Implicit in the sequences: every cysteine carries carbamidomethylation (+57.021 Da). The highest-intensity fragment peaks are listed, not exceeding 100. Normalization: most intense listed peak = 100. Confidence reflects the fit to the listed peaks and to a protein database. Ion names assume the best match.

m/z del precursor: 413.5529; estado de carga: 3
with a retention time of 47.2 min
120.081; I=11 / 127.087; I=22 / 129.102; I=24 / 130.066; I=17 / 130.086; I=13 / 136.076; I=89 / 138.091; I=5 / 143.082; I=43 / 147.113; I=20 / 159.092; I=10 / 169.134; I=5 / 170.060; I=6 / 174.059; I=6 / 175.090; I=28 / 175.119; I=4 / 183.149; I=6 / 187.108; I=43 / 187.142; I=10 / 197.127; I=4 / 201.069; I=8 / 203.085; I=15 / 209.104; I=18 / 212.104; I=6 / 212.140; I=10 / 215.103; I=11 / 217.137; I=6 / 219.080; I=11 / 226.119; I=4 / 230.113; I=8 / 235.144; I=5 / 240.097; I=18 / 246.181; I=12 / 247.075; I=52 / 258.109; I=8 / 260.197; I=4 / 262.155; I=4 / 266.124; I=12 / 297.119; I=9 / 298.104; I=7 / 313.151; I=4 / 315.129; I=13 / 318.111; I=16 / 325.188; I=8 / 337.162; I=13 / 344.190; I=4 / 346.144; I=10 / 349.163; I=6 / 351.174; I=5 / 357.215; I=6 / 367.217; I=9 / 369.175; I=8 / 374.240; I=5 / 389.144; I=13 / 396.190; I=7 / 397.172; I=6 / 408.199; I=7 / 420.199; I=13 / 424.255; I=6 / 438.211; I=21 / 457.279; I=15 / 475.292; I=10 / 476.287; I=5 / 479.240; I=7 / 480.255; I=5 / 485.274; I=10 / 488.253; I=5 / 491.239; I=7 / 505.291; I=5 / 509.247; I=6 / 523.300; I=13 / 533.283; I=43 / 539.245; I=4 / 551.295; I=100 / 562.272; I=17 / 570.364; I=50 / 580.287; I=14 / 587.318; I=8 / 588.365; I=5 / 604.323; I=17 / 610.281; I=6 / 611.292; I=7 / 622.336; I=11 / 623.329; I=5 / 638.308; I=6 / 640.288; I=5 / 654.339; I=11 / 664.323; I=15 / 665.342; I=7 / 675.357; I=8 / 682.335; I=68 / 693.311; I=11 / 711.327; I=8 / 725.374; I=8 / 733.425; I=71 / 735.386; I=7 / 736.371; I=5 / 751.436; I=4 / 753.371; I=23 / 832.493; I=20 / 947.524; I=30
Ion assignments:
  129.102 y1-H2O
  130.086 y1-NH3
  136.076 immonium Y
  143.082 b2
  147.113 y1
  246.181 y2
  318.111 internal-AMD
  346.144 internal-MDV
  357.215 y3-NH3
  367.217 y6-H2O(2+)
  374.240 y3
  457.279 y4-H2O
  475.292 y4
  570.364 y5-H2O
  733.425 y6-H2O
  751.436 y6
  832.493 y7-H2O
  947.524 y8-H2O
Sequence: AAMDVYLTQVK, confident
Elemental formula: C55H91N13O17S | Calculated monoisotopic mass: 1237.6377 Da | Mass error: -0.6 ppm | Matched intensity: 31% | Organism: Dicentrarchus labrax | Precursor neutral mass: 1237.637 Da

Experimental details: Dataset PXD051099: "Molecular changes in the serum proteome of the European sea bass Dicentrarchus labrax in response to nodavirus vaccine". The sample was taken from Dicentrarchus labrax. Digestion enzyme: trypsin. Run on Orbitrap Exploris 480.